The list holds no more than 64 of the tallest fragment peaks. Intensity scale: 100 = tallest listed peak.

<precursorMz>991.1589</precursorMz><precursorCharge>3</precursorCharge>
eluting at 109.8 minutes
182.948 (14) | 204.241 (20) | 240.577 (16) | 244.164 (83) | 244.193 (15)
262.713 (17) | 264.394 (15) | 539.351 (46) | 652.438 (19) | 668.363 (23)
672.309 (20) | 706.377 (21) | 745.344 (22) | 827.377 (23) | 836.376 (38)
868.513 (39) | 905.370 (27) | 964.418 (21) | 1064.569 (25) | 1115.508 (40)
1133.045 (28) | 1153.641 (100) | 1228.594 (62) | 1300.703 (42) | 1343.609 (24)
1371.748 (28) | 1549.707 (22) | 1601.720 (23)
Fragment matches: 244.164 y2+ | 539.351 y5+ | 652.438 y6+ | 672.309 b14++ | 827.377 b17-H2O++ | 836.376 b17++ | 868.513 y8+ | 905.370 b10+ | 1115.508 b12+ | 1153.641 y11+ | 1228.594 b13+ | 1300.703 y12+ | 1343.609 b14+ | 1371.748 y13+
Candidates, best first:
  N(deam)GAAGPHSPDPLLDEQAFGDLTDLPVVPK	fair

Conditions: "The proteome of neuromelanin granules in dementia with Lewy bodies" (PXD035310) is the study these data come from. In terms of species, the sample is from Homo sapiens. Proteins were cut into peptides with trypsin. Instrument used: Orbitrap Fusion Lumos. Fragmentation used: HCD.